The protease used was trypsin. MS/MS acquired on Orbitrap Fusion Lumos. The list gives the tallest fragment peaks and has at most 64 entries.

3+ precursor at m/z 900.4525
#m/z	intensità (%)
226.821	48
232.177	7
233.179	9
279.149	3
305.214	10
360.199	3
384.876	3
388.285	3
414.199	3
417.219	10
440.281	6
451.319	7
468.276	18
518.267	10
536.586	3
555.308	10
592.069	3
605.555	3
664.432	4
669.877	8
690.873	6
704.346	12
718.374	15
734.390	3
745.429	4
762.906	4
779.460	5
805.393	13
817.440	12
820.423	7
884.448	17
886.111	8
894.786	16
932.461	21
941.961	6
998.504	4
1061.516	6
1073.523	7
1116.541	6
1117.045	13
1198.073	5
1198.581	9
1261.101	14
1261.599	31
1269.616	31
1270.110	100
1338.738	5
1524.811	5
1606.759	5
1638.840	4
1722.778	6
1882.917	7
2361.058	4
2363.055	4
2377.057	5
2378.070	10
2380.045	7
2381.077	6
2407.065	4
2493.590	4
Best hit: [+304.2071]-YSYVDENGETK[+304.2071]TWTGQGR
Confidence: 99%
Elemental formula: C106[13C]14H181N27[15N]4O39; Intensity explained: 39%; Bond coverage: 14 of 17; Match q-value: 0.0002; Neutral mass: 2698.336 Da; Residues whose order the peaks leave open: T10-K11, Q16-R18
Fragment ions:
mz,ion
360.199,y3
417.219,y4
518.267,y5
704.346,y6
805.393,y7
1338.738,y9
669.877,y9^2
734.390,y10^2
1524.811,y11
762.906,y11^2
1638.840,y12
884.448,y13^2
1882.917,y14
941.961,y14^2
1116.541,y17^2
468.276,b1
555.308,b2
718.374,b3
817.440,b4
932.461,b5
1061.516,b6
998.504,b12^2
440.281,a1
894.786,prec-17^3
305.214,cleaved tag
1117.045,y17^2 13C